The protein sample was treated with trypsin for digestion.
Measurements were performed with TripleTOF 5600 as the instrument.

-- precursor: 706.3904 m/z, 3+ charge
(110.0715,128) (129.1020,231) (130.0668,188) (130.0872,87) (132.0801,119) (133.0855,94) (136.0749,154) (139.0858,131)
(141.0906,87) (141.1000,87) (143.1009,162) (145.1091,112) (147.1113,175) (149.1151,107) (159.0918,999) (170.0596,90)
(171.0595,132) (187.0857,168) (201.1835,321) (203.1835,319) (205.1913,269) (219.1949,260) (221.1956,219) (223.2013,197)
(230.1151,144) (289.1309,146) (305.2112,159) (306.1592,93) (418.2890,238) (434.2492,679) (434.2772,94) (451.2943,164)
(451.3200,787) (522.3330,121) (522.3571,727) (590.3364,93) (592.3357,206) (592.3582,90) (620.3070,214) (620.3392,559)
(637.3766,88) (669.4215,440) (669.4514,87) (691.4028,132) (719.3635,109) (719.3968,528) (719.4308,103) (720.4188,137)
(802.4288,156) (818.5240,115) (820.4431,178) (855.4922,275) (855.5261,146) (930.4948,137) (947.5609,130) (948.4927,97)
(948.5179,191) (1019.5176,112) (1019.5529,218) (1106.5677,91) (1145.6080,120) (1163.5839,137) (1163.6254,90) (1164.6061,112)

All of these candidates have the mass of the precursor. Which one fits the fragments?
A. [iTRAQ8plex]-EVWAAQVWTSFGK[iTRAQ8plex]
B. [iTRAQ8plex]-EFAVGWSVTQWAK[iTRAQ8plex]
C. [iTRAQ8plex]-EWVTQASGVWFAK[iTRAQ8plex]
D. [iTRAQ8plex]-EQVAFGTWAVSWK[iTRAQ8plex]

Pick C, [iTRAQ8plex]-EWVTQASGVWFAK[iTRAQ8plex].

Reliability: 99%
Labelled peaks: 159.0918 [Imm-W]; 305.2112 [tag ion]; 434.2492 [b1]; 451.3200 [y1]; 522.3571 [y2]; 592.3357 [a2]; 620.3392 [b2]; 669.4215 [y3]; 691.4028 [a3]; 719.3968 [b3]; 802.4288 [b4-H2O]; 820.4431 [b4]; 855.4922 [y4]; 930.4948 [b5-H2O]; 948.5179 [b5]; 1019.5529 [b6]; 1106.5677 [b7]; 1145.6080 [b8-H2O]; 1163.5839 [b8]